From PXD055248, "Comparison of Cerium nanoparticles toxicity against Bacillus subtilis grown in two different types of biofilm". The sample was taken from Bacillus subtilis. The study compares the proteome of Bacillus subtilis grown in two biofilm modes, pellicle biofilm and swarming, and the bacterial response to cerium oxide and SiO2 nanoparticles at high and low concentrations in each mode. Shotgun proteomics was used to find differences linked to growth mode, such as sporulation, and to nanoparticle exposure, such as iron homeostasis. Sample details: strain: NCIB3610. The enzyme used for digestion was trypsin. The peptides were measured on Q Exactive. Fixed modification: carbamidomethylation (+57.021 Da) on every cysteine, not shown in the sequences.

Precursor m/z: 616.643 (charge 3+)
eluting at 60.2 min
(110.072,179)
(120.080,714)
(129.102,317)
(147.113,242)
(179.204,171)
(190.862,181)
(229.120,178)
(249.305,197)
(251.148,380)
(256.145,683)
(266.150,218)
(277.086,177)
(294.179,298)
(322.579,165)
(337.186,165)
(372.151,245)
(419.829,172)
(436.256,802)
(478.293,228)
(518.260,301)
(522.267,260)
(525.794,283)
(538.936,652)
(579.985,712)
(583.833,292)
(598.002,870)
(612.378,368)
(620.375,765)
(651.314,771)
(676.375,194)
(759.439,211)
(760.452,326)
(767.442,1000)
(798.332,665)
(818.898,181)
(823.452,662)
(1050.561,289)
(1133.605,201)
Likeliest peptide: LHN[+0.9840]GVEM[+15.9949]PWFGLGVFK - 95%
PTMs: deamidation on N3 and oxidation on M7 | Calculated mass: 1846.9076 Da | Cleavages seen: 8 of 15 | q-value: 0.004 | Protein: Glyoxal reductase (yvgN, O32210) | Residues: 11-26 | Measured neutral mass: 1846.907 Da | Residues the ladder does not order: L1-H2, N3-V5, P8-W9, G11-V14
Fragment annotation: y1 = 147.113 | y2 = 294.179 | y6 = 620.375 | y7 = 767.442 | y9 = 1050.561 | y9^2 = 525.794 | b2 = 251.148 | b5 = 522.267 | b6 = 651.314 | b7 = 798.332 | y1-H2O = 129.102 | y10-CH4SO = 1133.605 | imm. H = 110.072 | imm. F = 120.080